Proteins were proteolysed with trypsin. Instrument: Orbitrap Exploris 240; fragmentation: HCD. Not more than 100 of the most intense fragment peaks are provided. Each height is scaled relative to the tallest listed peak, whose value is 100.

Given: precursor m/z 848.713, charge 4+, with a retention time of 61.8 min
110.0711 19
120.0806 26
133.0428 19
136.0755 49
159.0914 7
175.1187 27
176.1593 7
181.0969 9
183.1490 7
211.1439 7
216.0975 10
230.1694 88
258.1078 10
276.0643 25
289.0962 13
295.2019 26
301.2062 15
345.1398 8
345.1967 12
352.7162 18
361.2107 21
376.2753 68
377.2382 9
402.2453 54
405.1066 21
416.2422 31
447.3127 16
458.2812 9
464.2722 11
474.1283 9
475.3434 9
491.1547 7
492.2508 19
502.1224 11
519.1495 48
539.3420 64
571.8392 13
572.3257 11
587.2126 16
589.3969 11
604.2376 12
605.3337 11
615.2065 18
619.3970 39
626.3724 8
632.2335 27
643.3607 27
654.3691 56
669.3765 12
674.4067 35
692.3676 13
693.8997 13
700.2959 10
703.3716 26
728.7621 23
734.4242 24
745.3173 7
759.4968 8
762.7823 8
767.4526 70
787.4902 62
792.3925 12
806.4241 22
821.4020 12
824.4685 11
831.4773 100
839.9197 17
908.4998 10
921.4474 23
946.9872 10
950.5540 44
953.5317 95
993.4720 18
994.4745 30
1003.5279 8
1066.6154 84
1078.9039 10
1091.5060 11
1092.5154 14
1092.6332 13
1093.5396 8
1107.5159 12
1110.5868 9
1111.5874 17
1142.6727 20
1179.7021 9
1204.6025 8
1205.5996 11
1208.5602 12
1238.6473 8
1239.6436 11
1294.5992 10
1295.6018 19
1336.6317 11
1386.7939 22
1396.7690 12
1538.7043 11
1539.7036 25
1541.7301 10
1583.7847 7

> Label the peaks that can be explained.
120.0806: Imm-F
136.0755: Imm-Y
175.1187: y1
230.1694: tag ion
295.2019: y3 2+
345.1967: b1
352.7162: y4 2+
458.2812: b2
571.8392: y8 2+
572.3257: b3
589.3969: y3
643.3607: b4
693.8997: y10 2+
728.7621: y15 3+
806.4241: b5
824.4685: y18 3+
921.4474: b6
946.9872: b13 2+
1003.5279: b14 2+
1092.6332: y15 2+
1107.5159: b8
1142.6727: y8
1208.5602: b9
1386.7939: y10

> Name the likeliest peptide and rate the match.
[+229.1629]-DINAYN[+0.9840]GETPTEK[+229.1629]LPFPIIDDK[+229.1629]GR (confidence 0.99)

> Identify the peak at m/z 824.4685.
You are looking at y18 3+ at m/z 824.4685, which corresponds to the last 18 residues (GETPTEKLPFPIIDDKGR), charge 3+.